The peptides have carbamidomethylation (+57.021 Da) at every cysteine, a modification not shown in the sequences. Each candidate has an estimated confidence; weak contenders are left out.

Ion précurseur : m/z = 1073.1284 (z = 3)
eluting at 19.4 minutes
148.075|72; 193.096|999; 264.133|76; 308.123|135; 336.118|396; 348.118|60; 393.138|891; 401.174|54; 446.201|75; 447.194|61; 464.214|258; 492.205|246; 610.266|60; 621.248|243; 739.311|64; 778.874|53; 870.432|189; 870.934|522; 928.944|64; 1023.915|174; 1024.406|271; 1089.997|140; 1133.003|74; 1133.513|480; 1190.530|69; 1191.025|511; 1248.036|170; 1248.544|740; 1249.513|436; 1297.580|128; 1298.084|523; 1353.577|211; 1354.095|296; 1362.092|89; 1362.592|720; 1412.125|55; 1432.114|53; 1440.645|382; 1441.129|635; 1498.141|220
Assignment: not identified

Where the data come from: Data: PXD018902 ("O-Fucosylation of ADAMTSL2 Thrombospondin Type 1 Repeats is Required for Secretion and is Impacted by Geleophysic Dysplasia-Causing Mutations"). This sample is of Mus musculus origin. Digestion was done with trypsin. The instrument in this experiment was Q Exactive; ions were fragmented by HCD.